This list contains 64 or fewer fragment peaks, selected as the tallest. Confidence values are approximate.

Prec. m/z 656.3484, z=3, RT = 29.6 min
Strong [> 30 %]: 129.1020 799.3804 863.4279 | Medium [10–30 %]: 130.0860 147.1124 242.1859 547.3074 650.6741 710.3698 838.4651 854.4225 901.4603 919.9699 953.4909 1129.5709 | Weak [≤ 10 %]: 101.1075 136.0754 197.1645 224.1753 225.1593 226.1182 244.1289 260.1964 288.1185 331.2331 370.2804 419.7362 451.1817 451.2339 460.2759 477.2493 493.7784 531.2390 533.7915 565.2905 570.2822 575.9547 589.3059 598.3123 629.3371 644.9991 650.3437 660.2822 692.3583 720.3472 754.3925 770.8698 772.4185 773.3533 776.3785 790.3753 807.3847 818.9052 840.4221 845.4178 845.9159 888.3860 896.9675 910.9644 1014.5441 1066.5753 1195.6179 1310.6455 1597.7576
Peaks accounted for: 101.1075 (a1), 129.1020 (y1-H2O), 130.0860 (y1-NH3), 147.1124 (y1), 242.1859 (y2-H2O), 260.1964 (y2), 451.2339 (b7++), 477.2493 (y9++), 533.7915 (y10++), 650.3437 (precursor-H2O+++), 650.6741 (precursor-NH3+++), 845.4178 (b15-H2O++), 845.9159 (b15-NH3++), 854.4225 (b15++), 901.4603 (b7), 910.9644 (b16++), 919.9699 (y16++), 953.4909 (y9), 1014.5441 (b8), 1066.5753 (y10)
What it could be: {"KQ(deam)WLKESISDVGFGMLK": "40%", "KIETLKETTNSM(ox)VESIK": "15%"}
More than one sequence is compatible with the scan.

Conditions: The sample was sourced from Homo sapiens. Conditions of this sample: material: right atrium biopsy; clinical group: mitral valve regurgitation; fraction: 3. Protein digestion was performed with trypsin. Measured on Q Exactive (HCD).